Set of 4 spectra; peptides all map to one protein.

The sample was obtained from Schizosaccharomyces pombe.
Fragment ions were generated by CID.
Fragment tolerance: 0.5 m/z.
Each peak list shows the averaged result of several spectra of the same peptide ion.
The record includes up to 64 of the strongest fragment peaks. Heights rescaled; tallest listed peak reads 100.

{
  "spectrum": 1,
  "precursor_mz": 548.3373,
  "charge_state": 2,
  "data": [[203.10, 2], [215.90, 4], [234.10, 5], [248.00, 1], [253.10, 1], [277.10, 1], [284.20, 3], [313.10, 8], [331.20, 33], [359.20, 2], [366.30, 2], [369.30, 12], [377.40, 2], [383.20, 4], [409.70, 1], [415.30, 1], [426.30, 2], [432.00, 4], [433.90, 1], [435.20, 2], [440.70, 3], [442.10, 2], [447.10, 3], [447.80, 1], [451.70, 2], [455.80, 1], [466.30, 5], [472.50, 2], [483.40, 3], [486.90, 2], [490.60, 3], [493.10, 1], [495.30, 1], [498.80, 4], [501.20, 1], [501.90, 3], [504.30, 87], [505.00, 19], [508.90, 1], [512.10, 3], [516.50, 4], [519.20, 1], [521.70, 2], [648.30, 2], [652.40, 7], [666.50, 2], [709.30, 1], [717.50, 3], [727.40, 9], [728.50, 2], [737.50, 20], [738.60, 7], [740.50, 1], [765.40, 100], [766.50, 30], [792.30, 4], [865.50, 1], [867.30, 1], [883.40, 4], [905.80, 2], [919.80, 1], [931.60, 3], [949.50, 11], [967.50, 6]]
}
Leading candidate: VLRPWLPSK
Probability: 0.99
Identified fragments:
234.10 → y2
313.10 → y3-H2O
331.20 → y3
369.30 → b3
466.30 → b4
498.80 → y8^2
652.40 → b5
727.40 → y6
728.50 → y6 13C
737.50 → a6
765.40 → b6
766.50 → b6 13C
931.60 → b8-H2O
949.50 → b8

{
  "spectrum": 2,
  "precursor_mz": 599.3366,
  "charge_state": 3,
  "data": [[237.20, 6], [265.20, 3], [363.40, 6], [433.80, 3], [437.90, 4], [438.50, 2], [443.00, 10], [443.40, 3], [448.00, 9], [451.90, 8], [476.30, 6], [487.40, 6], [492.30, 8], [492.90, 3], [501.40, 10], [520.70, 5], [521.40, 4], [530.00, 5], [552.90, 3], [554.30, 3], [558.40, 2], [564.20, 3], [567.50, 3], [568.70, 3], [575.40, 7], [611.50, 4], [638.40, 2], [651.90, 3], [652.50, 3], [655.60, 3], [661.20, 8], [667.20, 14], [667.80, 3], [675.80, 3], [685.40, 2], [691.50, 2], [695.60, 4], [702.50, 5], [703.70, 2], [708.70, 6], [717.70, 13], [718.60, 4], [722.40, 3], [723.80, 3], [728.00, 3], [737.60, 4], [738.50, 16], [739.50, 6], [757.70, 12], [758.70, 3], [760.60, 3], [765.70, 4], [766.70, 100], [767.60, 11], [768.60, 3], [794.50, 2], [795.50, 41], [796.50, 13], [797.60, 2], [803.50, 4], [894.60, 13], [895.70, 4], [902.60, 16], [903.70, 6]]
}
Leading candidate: TYPRLATVVGYVLTDK
Probability: 0.99
Identified fragments:
237.20 → a2
265.20 → b2
443.00 → b8-H2O^2
448.00 → y8^2
451.90 → b8^2
476.30 → y4
492.30 → b9-H2O^2
501.40 → b9^2 or b4-NH3
558.40 → y5-NH3
575.40 → y5
611.50 → b11^2
685.40 → b6-NH3
702.50 → b6
717.70 → b13^2
738.50 → y6
739.50 → y6 13C
757.70 → y14-H2O^2
766.70 → y14^2
795.50 → y7
796.50 → y7 13C
803.50 → b7
894.60 → y8
895.70 → y8 13C
902.60 → b8
903.70 → b8 13C

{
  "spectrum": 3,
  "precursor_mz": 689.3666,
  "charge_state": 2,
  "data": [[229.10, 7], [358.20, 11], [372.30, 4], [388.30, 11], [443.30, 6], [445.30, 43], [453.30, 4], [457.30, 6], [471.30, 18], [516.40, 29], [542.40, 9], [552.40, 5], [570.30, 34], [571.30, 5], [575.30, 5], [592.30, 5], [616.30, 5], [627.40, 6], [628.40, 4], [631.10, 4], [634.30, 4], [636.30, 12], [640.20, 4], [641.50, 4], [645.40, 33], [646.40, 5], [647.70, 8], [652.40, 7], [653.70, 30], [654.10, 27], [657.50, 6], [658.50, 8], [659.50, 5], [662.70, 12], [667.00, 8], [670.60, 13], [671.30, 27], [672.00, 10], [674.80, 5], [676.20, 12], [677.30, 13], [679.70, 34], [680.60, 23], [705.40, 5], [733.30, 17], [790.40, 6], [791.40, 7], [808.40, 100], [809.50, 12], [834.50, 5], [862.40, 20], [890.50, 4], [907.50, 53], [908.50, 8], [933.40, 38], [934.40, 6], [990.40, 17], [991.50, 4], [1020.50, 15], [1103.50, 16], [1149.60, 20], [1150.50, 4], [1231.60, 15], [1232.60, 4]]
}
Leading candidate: VEEIVYEAGLQK
Probability: 0.99
Identified fragments:
229.10 → b2
358.20 → b3
388.30 → y3
443.30 → a4
445.30 → y4
453.30 → b4-H2O
471.30 → b4
516.40 → y5
542.40 → a5
552.40 → b5-H2O
570.30 → b5
571.30 → b5 13C
575.30 → y10^2
627.40 → y6-H2O
645.40 → y6
646.40 → y6 13C
705.40 → a6
733.30 → b6
790.40 → y7-H2O
791.40 → y7-NH3
808.40 → y7
809.50 → y7 13C
834.50 → a7
862.40 → b7
890.50 → y8-NH3
907.50 → y8
908.50 → y8 13C
933.40 → b8
934.40 → b8 13C
990.40 → b9
991.50 → b9 13C
1020.50 → y9
1103.50 → b10
1149.60 → y10
1150.50 → y10 13C
1231.60 → b11
1232.60 → b11 13C

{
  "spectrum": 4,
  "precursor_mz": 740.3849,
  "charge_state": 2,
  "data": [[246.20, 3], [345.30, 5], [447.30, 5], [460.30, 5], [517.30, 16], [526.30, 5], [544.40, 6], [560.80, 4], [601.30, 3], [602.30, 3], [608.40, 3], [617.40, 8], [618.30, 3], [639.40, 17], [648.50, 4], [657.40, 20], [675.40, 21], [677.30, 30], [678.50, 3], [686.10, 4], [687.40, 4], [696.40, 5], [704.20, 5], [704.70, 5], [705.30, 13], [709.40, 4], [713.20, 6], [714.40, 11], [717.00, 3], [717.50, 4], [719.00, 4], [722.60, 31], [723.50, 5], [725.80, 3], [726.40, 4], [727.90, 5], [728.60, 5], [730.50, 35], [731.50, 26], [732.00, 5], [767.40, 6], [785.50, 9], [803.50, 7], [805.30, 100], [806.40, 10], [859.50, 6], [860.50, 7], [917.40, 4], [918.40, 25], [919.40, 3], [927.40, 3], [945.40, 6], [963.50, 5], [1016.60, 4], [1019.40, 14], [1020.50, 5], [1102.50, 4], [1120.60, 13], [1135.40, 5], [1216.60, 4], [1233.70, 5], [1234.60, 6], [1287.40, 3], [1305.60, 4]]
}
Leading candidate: VFLTTLGAC(+57.02)GDVAR
Probability: 0.99
Identified fragments:
246.20 → y2
345.30 → y3
460.30 → y4
517.30 → y5
544.40 → b5-H2O
560.80 → y11^2
617.40 → y12^2
657.40 → b6-H2O
675.40 → b6
677.30 → y6
714.40 → b7-H2O
785.50 → b8-H2O
803.50 → b8
805.30 → y8
806.40 → y8 13C
918.40 → y9
919.40 → y9 13C
945.40 → b9-H2O
963.50 → b9
1019.40 → y10
1020.50 → b10
1102.50 → y11-H2O
1120.60 → y11
1135.40 → b11
1233.70 → y12
1234.60 → b12
1305.60 → b13

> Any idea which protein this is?
Sulfite reductase [NADPH] subunit beta (sir1, Q1K9C2).

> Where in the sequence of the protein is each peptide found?
VLRPWLPSK (294-302), VFLTTLGACGDVAR (1017-1030), TYPRLATVVGYVLTDK (1152-1167), VEEIVYEAGLQK (1352-1363).

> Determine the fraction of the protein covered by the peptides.
Residue count: 51 covered of 1473 total (3%).